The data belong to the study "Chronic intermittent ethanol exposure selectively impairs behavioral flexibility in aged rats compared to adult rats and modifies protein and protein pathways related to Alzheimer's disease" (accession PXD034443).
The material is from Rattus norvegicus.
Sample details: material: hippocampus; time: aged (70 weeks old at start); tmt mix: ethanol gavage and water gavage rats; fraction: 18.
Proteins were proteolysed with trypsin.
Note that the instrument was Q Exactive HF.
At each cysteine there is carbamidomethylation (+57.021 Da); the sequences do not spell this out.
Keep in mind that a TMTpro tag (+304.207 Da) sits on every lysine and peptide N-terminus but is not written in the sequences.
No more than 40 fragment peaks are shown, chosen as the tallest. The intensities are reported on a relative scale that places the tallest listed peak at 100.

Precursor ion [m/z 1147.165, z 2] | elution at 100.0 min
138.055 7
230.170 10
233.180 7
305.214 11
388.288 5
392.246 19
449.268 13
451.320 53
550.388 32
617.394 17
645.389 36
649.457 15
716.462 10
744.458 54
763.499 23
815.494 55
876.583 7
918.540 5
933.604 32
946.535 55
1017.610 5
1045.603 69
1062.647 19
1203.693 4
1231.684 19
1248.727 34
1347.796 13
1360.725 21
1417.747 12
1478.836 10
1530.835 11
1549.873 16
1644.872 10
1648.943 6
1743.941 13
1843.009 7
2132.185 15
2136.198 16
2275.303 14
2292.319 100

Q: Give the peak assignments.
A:
1045.603  b(8)
815.494  b(6)
946.535  b(7)
744.458  b(5)
451.320  y(1)
645.389  b(4)
1248.727  y(8)
933.604  y(6)
550.388  y(2)
763.499  y(4)
1360.725  b(10)
392.246  b(1)
1231.684  b(9)
1062.647  y(7)
617.394  a(4)
1549.873  y(11)
649.457  y(3)
1743.941  b(14)
1347.796  y(9)
449.268  b(2)
1417.747  b(11)
1530.835  b(12)
305.214  cleaved tag
1478.836  y(10)
716.462  a(5)
1644.872  b(13)
876.583  y(5)
1843.009  b(15)
1648.943  y(12)
1017.610  a(8)
918.540  a(7)
1203.693  a(9)

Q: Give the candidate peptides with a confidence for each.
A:
* SGPVVAMVWEGLNVVK | almost certain, 99%

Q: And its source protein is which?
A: Nucleoside diphosphate kinase B (Nme2, P19804), residues 70 to 85 (not unique: other genes encoding it, 1).

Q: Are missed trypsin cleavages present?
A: Zero.